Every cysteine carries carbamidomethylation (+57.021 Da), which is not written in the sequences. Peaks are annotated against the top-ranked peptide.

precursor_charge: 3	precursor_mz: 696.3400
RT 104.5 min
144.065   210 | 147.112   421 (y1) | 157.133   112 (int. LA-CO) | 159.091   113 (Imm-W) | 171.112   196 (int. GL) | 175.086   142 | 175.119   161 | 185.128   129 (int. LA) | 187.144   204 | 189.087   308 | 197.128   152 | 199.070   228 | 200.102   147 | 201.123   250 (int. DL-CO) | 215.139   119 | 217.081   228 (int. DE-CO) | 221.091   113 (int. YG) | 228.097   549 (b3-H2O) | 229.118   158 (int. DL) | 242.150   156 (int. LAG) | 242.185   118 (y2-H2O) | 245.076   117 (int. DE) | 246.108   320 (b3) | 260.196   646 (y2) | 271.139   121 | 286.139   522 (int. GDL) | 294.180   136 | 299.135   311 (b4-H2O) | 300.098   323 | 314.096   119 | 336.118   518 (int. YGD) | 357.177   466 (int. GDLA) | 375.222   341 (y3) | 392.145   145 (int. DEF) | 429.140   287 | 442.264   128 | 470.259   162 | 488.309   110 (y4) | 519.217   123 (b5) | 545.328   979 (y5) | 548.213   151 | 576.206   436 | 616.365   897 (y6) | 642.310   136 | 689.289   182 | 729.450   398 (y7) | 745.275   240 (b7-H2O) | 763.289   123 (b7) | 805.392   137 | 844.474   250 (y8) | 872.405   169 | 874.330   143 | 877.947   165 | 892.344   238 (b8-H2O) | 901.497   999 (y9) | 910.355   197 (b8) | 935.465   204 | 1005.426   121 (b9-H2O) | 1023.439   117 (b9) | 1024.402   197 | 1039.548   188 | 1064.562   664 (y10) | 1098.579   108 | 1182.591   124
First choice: SGTAW(ox)DEFIYGDLAGLDLK
P(correct): 75%

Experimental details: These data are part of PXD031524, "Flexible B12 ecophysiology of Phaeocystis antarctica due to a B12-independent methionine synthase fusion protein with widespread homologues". In terms of species, the sample is from Phaeocystis antarctica. Protein digestion was performed with trypsin. Instrument = Q Exactive.